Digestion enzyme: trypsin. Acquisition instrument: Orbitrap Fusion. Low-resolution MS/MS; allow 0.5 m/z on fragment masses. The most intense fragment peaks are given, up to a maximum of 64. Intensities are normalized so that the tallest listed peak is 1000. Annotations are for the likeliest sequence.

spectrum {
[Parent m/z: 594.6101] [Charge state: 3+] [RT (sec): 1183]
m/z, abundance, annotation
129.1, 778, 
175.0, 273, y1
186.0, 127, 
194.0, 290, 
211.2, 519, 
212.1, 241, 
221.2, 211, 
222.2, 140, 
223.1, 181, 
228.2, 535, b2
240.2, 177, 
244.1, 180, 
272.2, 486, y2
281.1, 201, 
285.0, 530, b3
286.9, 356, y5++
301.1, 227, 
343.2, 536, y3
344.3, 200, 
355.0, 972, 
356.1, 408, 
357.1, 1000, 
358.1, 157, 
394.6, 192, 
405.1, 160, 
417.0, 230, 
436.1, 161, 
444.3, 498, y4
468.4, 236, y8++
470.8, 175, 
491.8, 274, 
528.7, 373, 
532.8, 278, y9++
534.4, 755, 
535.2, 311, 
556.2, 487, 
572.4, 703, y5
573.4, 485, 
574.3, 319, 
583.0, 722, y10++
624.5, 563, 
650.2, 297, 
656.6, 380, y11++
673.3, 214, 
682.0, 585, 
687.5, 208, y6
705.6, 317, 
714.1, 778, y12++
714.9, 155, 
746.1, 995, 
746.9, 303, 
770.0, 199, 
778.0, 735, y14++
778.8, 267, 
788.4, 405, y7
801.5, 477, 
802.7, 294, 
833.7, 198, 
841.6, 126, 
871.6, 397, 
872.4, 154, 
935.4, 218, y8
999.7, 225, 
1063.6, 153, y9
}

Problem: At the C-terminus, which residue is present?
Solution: It is arginine (R).

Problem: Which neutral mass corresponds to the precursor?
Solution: Take the m/z, subtract 1.00728, multiply what remains by 3, and you get 1780.808 Da.

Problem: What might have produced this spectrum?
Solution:
- VQGADM[Oxidation]TQM[Oxidation]TDKTAPR	very high, 99%

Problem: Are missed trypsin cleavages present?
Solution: Missed after K12; count 1.

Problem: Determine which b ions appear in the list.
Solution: b2 and b3.